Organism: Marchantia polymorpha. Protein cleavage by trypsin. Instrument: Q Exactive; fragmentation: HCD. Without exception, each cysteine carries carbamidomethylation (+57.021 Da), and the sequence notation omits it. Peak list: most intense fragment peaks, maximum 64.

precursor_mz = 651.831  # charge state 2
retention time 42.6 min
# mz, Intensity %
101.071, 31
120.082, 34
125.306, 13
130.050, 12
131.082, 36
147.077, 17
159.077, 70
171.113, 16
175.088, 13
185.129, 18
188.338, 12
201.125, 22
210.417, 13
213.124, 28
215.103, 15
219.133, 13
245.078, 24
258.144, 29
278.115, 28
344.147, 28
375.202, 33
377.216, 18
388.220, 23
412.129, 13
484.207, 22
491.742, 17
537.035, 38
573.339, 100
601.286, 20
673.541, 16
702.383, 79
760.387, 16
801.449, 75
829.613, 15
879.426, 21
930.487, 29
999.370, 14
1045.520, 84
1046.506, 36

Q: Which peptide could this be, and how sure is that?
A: {"SAVDEVEPVTTR": "99%"}

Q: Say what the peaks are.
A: 131.082 (a2), 159.077 (b2), 171.113 (internal AV), 201.125 (internal VT), 215.103 (internal VD), 245.078 (internal DE), 258.144 (b3), 344.147 (internal VDE), 377.216 (y3), 484.207 (b5-H2O), 573.339 (y5), 601.286 (b6), 702.383 (y6), 801.449 (y7), 930.487 (y8), 1045.520 (y9)

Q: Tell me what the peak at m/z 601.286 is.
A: The m/z 601.286 peak is b6, meaning the first 6 residues (SAVDEV), charge 1+.